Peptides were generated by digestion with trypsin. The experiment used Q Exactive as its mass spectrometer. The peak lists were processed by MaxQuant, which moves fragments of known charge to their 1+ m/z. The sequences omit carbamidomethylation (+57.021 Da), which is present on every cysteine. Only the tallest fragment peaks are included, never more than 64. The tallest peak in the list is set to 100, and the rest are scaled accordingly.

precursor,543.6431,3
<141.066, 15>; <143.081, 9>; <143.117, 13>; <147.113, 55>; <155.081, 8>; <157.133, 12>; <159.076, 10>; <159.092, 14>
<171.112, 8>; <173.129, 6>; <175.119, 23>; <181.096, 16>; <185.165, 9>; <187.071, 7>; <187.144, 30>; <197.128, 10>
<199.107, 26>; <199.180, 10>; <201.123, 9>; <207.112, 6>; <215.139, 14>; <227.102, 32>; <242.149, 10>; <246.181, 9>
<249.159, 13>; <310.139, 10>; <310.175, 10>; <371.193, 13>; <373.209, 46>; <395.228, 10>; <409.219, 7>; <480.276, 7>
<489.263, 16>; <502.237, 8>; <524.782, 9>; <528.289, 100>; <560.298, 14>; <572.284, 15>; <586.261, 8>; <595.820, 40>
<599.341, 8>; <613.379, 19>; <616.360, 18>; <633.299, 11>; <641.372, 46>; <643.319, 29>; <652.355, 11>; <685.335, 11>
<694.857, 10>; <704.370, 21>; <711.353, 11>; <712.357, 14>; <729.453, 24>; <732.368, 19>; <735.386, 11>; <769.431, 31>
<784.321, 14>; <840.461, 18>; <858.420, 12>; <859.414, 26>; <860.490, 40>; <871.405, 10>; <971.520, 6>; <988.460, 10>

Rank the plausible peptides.
RVQSGIQMLQEIVK
Probability: 0.99
Also possible: -

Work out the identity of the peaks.
y1 +K = 147.113 | y2 +V = 246.181 | y5 +QEI = 616.360 | y6 +L = 729.453 | y7 +M = 860.490 | b5 = 528.289 | b6 +I = 641.372 | b7 +Q = 769.431 | y5-NH3 = 599.341 | y8-NH3 = 971.520 | a6 = 613.379 | internal-LQE = 371.193